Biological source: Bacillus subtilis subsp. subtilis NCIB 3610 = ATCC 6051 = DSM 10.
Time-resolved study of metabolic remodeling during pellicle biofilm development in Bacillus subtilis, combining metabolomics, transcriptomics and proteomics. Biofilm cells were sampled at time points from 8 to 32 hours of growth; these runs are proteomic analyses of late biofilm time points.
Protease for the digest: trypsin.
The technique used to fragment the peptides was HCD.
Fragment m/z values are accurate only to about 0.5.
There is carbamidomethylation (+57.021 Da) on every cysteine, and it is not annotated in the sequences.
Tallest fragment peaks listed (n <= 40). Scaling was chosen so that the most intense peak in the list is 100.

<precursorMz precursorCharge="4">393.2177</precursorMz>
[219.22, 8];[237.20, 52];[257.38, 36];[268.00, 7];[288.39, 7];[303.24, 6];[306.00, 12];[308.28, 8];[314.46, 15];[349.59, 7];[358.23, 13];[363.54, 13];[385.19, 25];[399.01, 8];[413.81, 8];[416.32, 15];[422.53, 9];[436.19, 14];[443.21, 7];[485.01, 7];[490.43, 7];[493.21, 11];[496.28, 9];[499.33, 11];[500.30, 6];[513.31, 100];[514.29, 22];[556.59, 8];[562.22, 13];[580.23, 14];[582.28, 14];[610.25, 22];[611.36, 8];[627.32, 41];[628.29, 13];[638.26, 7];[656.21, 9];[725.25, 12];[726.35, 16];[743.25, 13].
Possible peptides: {"TYGHLNASVNPLRK": 0.99}
Modifications: none
Formula: C69H112N22O20
Calculated mass: 1568.8423 Da
Precursor error: -0.4 ppm
Protein match: 2-oxoglutarate dehydrogenase E1 component (odhA, P23129)
Location: 87-100
Residues whose order the peaks leave open: G3-H4, L5-N6, A7-S8, R13-K14
Assigned peaks: {"a2+": 237.20, "y4++": 257.38, "y2+": 303.24, "b8-H2O++": 413.81, "y3+": 416.32, "b8++": 422.53, "y12+++": 436.19, "y8++": 443.21, "y13+++": 490.43, "y4-NH3+": 496.28, "y4+": 513.31, "y4+ M+1": 514.29, "y10++": 556.59, "y5-NH3+": 610.25, "y5-NH3+ M+1": 611.36, "y5+": 627.32, "y5+ M+1": 628.29, "y6+": 726.35}